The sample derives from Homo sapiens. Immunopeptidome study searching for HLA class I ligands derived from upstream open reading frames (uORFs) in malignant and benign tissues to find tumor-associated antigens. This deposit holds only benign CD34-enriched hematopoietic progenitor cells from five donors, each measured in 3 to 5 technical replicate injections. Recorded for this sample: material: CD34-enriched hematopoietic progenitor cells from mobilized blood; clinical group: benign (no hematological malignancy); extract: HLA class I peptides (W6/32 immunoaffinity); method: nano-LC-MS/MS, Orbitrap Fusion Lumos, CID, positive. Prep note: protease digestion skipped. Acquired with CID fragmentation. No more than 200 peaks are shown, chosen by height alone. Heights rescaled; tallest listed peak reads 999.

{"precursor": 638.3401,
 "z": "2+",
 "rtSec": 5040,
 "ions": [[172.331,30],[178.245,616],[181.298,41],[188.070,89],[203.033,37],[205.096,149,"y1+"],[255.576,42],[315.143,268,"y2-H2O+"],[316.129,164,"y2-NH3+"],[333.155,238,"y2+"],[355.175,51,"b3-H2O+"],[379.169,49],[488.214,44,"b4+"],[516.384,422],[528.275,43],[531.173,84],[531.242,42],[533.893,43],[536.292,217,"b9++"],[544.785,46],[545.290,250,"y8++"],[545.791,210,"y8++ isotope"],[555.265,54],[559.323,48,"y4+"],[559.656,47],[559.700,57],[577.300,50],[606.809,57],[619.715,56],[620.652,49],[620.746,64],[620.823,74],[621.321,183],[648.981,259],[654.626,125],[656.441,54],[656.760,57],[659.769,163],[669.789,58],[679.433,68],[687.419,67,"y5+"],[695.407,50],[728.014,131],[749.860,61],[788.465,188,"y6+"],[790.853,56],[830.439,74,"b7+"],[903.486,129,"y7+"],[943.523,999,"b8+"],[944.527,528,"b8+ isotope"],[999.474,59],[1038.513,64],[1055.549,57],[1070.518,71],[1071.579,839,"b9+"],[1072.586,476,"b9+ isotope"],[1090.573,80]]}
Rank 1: VSWDTKLIQW
Estimated probability: 99%
Modifications: none
Error: -0.2 ppm
Matched intensity: 57%
Source protein: KAT8 regulatory NSL complex subunit 3 (KANSL3, Q9P2N6)
Location: 185-194
Neutral mass: 1274.666 Da